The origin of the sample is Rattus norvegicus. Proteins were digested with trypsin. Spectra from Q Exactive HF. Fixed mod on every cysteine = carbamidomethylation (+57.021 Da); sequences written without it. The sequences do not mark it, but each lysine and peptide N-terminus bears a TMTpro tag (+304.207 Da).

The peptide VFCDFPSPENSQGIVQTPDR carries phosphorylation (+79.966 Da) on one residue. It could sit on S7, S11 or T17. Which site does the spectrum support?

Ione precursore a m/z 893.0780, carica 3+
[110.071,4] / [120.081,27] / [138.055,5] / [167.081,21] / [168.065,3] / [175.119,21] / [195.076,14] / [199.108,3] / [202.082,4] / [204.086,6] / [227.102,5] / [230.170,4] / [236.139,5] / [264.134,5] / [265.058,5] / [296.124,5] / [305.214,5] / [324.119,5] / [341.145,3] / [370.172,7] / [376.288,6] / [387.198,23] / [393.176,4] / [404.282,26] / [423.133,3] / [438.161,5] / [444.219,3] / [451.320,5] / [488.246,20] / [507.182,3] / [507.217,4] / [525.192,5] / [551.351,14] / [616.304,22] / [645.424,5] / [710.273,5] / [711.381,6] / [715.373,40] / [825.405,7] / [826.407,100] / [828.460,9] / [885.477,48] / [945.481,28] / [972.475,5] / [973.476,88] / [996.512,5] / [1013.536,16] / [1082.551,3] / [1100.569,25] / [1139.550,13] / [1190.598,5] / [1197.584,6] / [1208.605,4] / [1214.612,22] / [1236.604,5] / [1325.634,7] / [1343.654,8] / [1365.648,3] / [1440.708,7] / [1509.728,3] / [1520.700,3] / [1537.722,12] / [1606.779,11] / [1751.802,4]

The modification is located at S7, i.e. VFCDFPS(ph)PENSQGIVQTPDR. A fit to y10 at 1100.569, y11 at 1214.612 and y12 at 1343.654 is obtained with S7 and not with S11. Putting the modification on S7 matches y6 at 715.373, y8 at 885.477 and y10 at 1100.569; putting it on T17 does not.

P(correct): 99%
Annotation: 826.407 (b4), 973.476 (b5), 885.477 (y8), 715.373 (y6), 945.481 (a5), 120.081 (imm(F)), 404.282 (b1), 1100.569 (y10), 387.198 (y3), 616.304 (y5), 1214.612 (y11), 175.119 (y1), 488.246 (y4), 1013.536 (y9), 551.351 (b2), 1139.550 (b7-H3PO4), 1606.779 (y15-H3PO4), 828.460 (y7), 1343.654 (y12), 1325.634 (y12-H2O), 370.172 (y3-NH3), 1440.708 (y13), 711.381 (b3), 1197.584 (y11-NH3), 376.288 (a1), 996.512 (y9-NH3), 227.102 (int PE), 1236.604 (b8-H3PO4), 305.214 (intact tag), 265.058 (int PS(ph)), 1751.802 (b13-H3PO4), 202.082 (int NS), 1082.551 (y10-H2O), 341.145 (int PEN), 423.133 (int FCD), 199.108 (int TP), 1509.728 (y14-H3PO4), 1365.648 (b9-H3PO4)